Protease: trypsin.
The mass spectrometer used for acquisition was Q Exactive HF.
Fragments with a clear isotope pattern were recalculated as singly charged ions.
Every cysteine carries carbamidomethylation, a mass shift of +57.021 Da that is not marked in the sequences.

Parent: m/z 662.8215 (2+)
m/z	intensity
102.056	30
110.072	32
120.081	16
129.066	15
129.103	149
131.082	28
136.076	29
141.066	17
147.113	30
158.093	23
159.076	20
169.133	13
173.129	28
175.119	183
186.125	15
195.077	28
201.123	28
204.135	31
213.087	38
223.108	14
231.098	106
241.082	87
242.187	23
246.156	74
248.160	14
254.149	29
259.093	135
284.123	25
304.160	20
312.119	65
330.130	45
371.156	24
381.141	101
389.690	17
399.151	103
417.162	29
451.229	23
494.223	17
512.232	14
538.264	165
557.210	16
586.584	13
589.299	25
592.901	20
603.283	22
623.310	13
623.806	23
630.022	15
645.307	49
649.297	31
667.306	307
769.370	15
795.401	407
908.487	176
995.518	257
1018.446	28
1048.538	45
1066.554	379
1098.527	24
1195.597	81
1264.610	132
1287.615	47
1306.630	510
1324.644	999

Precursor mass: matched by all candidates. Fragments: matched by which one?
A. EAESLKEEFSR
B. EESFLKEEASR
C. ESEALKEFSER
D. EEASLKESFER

D
Ion types: b and y; matched: 9 for A, 4 for B, 8 for C and 13 for D.

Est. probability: 99%
What each peak is:
mz,ion
102.056,a1
120.081,F immonium
131.082,int(AS-CO)
141.066,int(AS-H2O)
158.093,y1-NH3
159.076,int(AS)
173.129,int(SL-CO)
175.119,y1
201.123,int(SL)
231.098,a2
241.082,b2-H2O
242.187,int(LK)
259.093,b2
304.160,y2
312.119,b3-H2O
330.130,b3
389.690,y6-NH3++
399.151,b4-H2O
417.162,b4
451.229,y3
512.232,b5-H2O
538.264,y4
589.299,y10-H2O++
649.297,y5-H2O
667.306,y5
769.370,b7-H2O
795.401,y6
908.487,y7
995.518,y8
1048.538,y9-H2O
1066.554,y9
1195.597,y10
1324.644,prec